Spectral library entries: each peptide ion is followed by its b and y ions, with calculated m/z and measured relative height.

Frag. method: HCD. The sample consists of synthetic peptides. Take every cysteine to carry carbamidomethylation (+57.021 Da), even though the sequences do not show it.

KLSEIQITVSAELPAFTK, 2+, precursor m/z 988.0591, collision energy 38
147.1128 | 23 (y1); 242.1863 | 8 (b2); 248.1605 | 33 (y2)
395.2289 | 43 (y3); 466.2660 | 13 (y4); 563.3188 | 100 (y5)
571.3450 | 11 (b5); 676.4028 | 17 (y6); 699.4036 | 10 (b6)
1012.6037 | 10 (b9); 1163.6306 | 11 (y11); 1412.7996 | 8 (b13)

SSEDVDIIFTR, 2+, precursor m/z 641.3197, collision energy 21
175.0713 | 16 (b2); 276.1666 | 14 (y2); 419.1409 | 22 (b4)
423.2350 | 35 (y3); 518.2093 | 15 (b5); 536.3191 | 46 (y4)
633.2362 | 15 (b6); 649.4032 | 45 (y5); 764.4301 | 100 (y6)
863.4985 | 13 (y7); 978.5255 | 26 (y8)

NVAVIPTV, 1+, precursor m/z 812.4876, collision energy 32
214.1186 | 43 (b2); 219.1339 | 4 (y2); 285.1557 | 97 (b3)
316.1867 | 45 (y3); 384.2242 | 100 (b4); 429.2708 | 14 (y4)
497.3082 | 9 (b5)

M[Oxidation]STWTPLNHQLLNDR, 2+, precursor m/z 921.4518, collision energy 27
175.1190 | 11 (y1); 235.0747 | 14 (b2); 290.1459 | 3 (y2)
336.1224 | 10 (b3); 404.1888 | 8 (y3); 517.2729 | 6 (y4)
522.2017 | 3 (b4); 610.3307 | 25 (y10++); 623.2494 | 8 (b5)
630.3569 | 11 (y5); 660.8546 | 16 (y11++); 753.8942 | 11 (y12++)
758.4155 | 8 (y6); 804.4181 | 14 (y13++); 847.9341 | 5 (y14++)
895.4744 | 14 (y7); 1009.5174 | 8 (y8); 1084.4880 | 3 (b9)
1122.6014 | 3 (y9); 1212.5466 | 2 (b10); 1219.6542 | 100 (y10)
1320.7019 | 25 (y11); 1325.6307 | 4 (b11); 1438.7147 | 3 (b12)
1506.7811 | 7 (y12); 1667.7847 | 4 (b14)

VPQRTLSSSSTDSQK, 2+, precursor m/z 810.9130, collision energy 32
147.1128 | 30 (y1); 275.1714 | 9 (y2); 362.2034 | 94 (y3)
477.2303 | 12 (y4); 578.2780 | 8 (y5); 630.3149 | 25 (b12++)
673.8309 | 24 (b13++); 695.4199 | 26 (b6); 712.8524 | 6 (y13++)
737.8602 | 21 (b14++); 752.3421 | 9 (y7); 761.3788 | 60 (y14++)
926.4061 | 11 (y9); 956.5160 | 20 (b9); 1043.5480 | 13 (b10)
1259.6227 | 100 (b12); 1346.6547 | 23 (b13); 1474.7133 | 22 (b14)

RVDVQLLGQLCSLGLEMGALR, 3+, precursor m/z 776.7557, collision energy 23
175.1190 | 13 (y1); 288.2030 | 13 (y2); 356.2110 | 9 (b6++)
359.2401 | 7 (y3); 412.7531 | 19 (b7++); 416.2616 | 26 (y4)
480.2708 | 11 (y9++); 505.2931 | 19 (b9++); 547.3021 | 16 (y5)
561.8351 | 29 (b10++); 598.3307 | 16 (b5); 603.8021 | 14 (y11++)
641.8505 | 8 (b11++); 660.3441 | 17 (y12++); 676.3447 | 52 (y6)
685.3665 | 19 (b12++); 711.4148 | 28 (b6); 741.9085 | 10 (b13++)
770.4193 | 37 (b14++); 789.4287 | 30 (y7); 824.4988 | 27 (b7)
826.9612 | 11 (b15++); 846.4502 | 100 (y8); 881.5203 | 13 (b8)
891.4825 | 15 (b16++); 957.0028 | 9 (b17++); 959.5342 | 15 (y9)
1009.5789 | 27 (b9); 1046.5663 | 34 (y10); 1122.6630 | 19 (b10)
1206.5969 | 40 (y11); 1319.6810 | 9 (y12)

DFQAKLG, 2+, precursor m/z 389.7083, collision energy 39
189.1234 | 32 (y2); 263.1026 | 27 (b2); 317.2183 | 100 (y3)
388.2554 | 45 (y4); 391.1612 | 14 (b3); 462.1983 | 4 (b4)
516.3140 | 10 (y5)

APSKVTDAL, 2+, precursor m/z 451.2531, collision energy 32
132.1019 | 100 (y1); 169.0972 | 21 (b2); 203.1390 | 30 (y2)
256.1292 | 4 (b3); 350.1872 | 30 (b7++); 384.2242 | 13 (b4)
385.7058 | 4 (b8++); 415.7346 | 58 (y8++); 419.2137 | 4 (y4)
483.2926 | 13 (b5); 646.3770 | 10 (y6); 699.3672 | 57 (b7)
733.4091 | 51 (y7); 770.4043 | 40 (b8); 830.4618 | 16 (y8)

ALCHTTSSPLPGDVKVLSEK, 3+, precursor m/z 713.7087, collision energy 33
147.1128 | 13 (y1); 185.1284 | 2 (b2); 276.1554 | 2 (y2)
345.1591 | 3 (b3); 363.1874 | 9 (y3); 401.7553 | 5 (y7++)
429.6924 | 5 (b8++); 459.2687 | 2 (y8++); 476.2715 | 9 (y4)
478.2187 | 9 (b9++); 482.2180 | 3 (b4); 487.7795 | 3 (y9++)
536.3058 | 96 (y10++); 575.3399 | 15 (y5); 583.2657 | 10 (b5)
641.3743 | 3 (y12++); 684.3134 | 8 (b6); 703.4349 | 13 (y6)
728.4063 | 2 (y14++); 771.3454 | 11 (b7); 802.5033 | 10 (y7)
829.4540 | 3 (y16++); 858.3774 | 34 (b8); 897.9835 | 2 (y17++)
917.5302 | 6 (y8); 974.5517 | 20 (y9); 1068.5143 | 25 (b10)
1071.6045 | 100 (y10); 1184.6885 | 2 (y11)

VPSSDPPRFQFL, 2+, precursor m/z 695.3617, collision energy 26
132.1019 | 1 (y1); 197.1284 | 10 (b2); 279.1703 | 6 (y2)
284.1605 | 4 (b3); 371.1925 | 2 (b4); 452.7556 | 8 (y7++)
486.2195 | 44 (b5); 510.2691 | 1 (y8++); 553.7851 | 1 (y9++)
554.2973 | 1 (y4); 556.2802 | 4 (b10++); 583.2722 | 1 (b6)
597.3011 | 1 (y10++); 629.8144 | 10 (b11++); 645.8275 | 63 (y11++)
710.3984 | 1 (y5); 807.4512 | 6 (y6); 836.4261 | 1 (b8)
904.5040 | 100 (y7); 983.4945 | 1 (b9); 1019.5309 | 6 (y8)
1106.5629 | 8 (y9); 1111.5531 | 4 (b10); 1193.5950 | 23 (y10)
1290.6477 | 4 (y11)

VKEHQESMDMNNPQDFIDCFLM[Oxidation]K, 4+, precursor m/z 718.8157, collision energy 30
147.1128 | 15 (y1); 228.1707 | 4 (b2); 294.1482 | 21 (y2)
357.6693 | 5 (y5++); 376.1903 | 5 (b6++); 407.2323 | 12 (y3)
471.7248 | 7 (y7++); 494.2722 | 8 (b4); 514.2222 | 17 (b13+++)
542.7401 | 25 (b9++); 554.3007 | 9 (y4); 595.2507 | 8 (b15+++)
608.2603 | 8 (b10++); 622.3307 | 8 (b5); 665.2817 | 38 (b11++)
715.3282 | 43 (y11++); 722.3032 | 100 (b12++); 770.8296 | 8 (b13++)
829.3583 | 87 (y6); 829.3711 | 87 (y13++); 834.8589 | 9 (b14++)
892.3723 | 46 (b15++); 942.4423 | 34 (y7); 965.9066 | 16 (b16++)
1084.4728 | 8 (b9); 1089.5107 | 18 (y8); 1204.5377 | 28 (y9)

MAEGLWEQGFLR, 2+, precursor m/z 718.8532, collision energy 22
175.1190 | 9 (y1); 203.0849 | 20 (b2); 288.2030 | 8 (y2)
332.1275 | 18 (b3); 389.1489 | 12 (b4); 435.2714 | 5 (y3)
468.2403 | 4 (y7++); 492.2929 | 21 (y4); 502.2330 | 29 (b5)
524.7823 | 1 (y8++); 553.2931 | 1 (y9++); 617.8144 | 30 (y10++)
620.3515 | 23 (y5); 653.3329 | 13 (y11++); 688.3123 | 15 (b6)
749.3940 | 47 (y6); 817.3549 | 7 (b7); 935.4734 | 100 (y7)
945.4135 | 8 (b8); 1048.5575 | 11 (y8); 1105.5789 | 35 (y9)
1149.5034 | 4 (b10); 1234.6215 | 17 (y10); 1262.5874 | 4 (b11)
1305.6586 | 4 (y11)

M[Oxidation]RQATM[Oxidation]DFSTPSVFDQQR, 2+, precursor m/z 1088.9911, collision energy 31
175.1190 | 23 (y1); 303.1775 | 5 (y2); 304.1438 | 6 (b2)
431.2361 | 100 (y3); 546.2631 | 7 (y4); 693.3315 | 8 (y5)
866.3495 | 19 (b7); 976.4847 | 33 (y8); 1015.4734 | 8 (y17++)
1077.5323 | 14 (y9); 1164.5643 | 12 (y10); 1201.4977 | 5 (b10)
1311.6328 | 76 (y11); 1426.6598 | 7 (y12); 1484.6509 | 5 (b13)
1746.7462 | 9 (b15); 1874.8048 | 6 (b16)

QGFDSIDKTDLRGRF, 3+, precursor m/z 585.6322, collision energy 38
166.0863 | 12 (y1); 186.0873 | 8 (b2); 322.1874 | 2 (y2)
324.7007 | 100 (y5++); 333.1557 | 3 (b3); 379.2088 | 12 (y3)
382.2141 | 4 (y6++); 432.7379 | 7 (y7++); 496.7854 | 72 (y8++)
554.2989 | 36 (y9++); 610.8409 | 13 (y10++); 648.3940 | 11 (y5)
654.3569 | 50 (y11++); 711.8704 | 33 (y12++); 785.4046 | 8 (y13++)
813.9153 | 10 (y14++)